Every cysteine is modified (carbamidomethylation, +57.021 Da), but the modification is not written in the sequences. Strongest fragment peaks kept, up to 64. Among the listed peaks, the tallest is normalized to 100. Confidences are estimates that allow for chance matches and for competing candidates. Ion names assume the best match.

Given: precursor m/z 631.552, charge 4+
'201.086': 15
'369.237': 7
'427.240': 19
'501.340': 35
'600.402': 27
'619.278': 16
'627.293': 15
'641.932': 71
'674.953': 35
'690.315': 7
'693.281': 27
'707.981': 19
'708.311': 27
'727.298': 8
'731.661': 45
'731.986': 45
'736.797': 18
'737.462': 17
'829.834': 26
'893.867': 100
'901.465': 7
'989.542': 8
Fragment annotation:
y5 501.340
y6 +V 600.402
y7 +H 737.462
y7++ 369.237
b6 727.298
b11++ 693.281
b12++ +S 736.797
b13++ +W 829.834
b14++ +Q 893.867
b15+++ +H 641.932
b16+++ +V 674.953
b17+++ +V 707.981
b18+++ +A 731.661
parent-NH3++++ 627.293
b17+++ isotope 708.311
First choice: DRQPDDEEREDSWQHVVALAK
Posterior probability: 90%
Formula: C106H163N33O39
Monoisotopic mass: 2522.1786 Da
Intensity explained: 80%
Source protein: 33 kDa chaperonin (hslO, Q88R81)
Position in protein: 178-198
Organism: Pseudomonas putida
Neutral mass: 2522.179 Da

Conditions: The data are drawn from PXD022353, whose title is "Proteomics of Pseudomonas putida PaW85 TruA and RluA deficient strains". The sample originates from Pseudomonas putida KT2440. Sample details: strain: PaW85 (KT2440 isogenic); material: whole cells; genotype: rluA deletion; medium: M9 glucose + casamino acids; time: mid-log phase. The proteins were cleaved with trypsin. Acquisition instrument: LTQ Orbitrap XL.